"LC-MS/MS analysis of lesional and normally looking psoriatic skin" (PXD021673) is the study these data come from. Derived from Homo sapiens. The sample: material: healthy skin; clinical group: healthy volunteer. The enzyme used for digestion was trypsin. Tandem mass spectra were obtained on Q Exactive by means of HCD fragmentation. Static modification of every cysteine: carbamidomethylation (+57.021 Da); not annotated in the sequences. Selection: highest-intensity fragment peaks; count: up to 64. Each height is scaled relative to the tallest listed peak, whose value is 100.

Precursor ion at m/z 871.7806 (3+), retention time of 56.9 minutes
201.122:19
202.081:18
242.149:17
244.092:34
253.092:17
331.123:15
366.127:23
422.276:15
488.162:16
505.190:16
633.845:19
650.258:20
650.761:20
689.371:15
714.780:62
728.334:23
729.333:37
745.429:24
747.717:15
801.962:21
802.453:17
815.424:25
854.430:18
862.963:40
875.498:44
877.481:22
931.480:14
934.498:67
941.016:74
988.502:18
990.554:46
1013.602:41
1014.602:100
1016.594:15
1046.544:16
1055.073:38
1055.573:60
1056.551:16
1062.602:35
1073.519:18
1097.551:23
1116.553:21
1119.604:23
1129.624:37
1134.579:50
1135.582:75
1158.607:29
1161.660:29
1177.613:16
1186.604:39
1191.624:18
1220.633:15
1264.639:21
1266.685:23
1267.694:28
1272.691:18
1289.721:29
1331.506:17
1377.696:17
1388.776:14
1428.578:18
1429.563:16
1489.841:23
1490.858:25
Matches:
1) SSSNEEVMFLTVQVKGPTQEFKK (99%)
Molecular formula: C115H185N29O38S
Calculated monoisotopic mass: 2612.3156 Da
Mass error: +1.7 ppm
Explained intensity: 39%
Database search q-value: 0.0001
Source protein: Alpha-2-macroglobulin (A2M, P01023)
Observed mass: 2612.320 Da
Stretches of unproven order: S1-N4, P17-E20, F21-K23
Fragment assignments:
201.122:19 <?>
202.081:18 <?>
242.149:17 <?>
244.092:34 <b3-18>
253.092:17 <?>
331.123:15 <int(SNE)>
366.127:23 <?>
422.276:15 <y3>
488.162:16 <b5-17>
505.190:16 <b5>
633.845:19 <?>
650.258:20 <?>
650.761:20 <?>
689.371:15 <?>
714.780:62 <?>
728.334:23 <?>
729.333:37 <?>
745.429:24 <y13^2+>
747.717:15 <?>
801.962:21 <y14^2+>
802.453:17 <?>
815.424:25 <?>
854.430:18 <?>
862.963:40 <?>
875.498:44 <y15^2+>
877.481:22 <y7>
931.480:14 <?>
934.498:67 <y8>
941.016:74 <y16^2+>
988.502:18 <?>
990.554:46 <y17^2+>
1013.602:41 <?>
1014.602:100 <?>
1016.594:15 <?>
1046.544:16 <y18-17^2+>
1055.073:38 <y18^2+>
1055.573:60 <y18^2+ 13C>
1056.551:16 <?>
1062.602:35 <y9>
1073.519:18 <?>
1097.551:23 <?>
1116.553:21 <?>
1119.604:23 <y19^2+>
1129.624:37 <?>
1134.579:50 <?>
1135.582:75 <?>
1158.607:29 <?>
1161.660:29 <y10>
1177.613:16 <?>
1186.604:39 <?>
1191.624:18 <?>
1220.633:15 <?>
1264.639:21 <?>
1266.685:23 <?>
1267.694:28 <?>
1272.691:18 <y11-17>
1289.721:29 <y11>
1331.506:17 <?>
1377.696:17 <?>
1388.776:14 <y12>
1428.578:18 <?>
1429.563:16 <?>
1489.841:23 <y13>
1490.858:25 <y13 13C>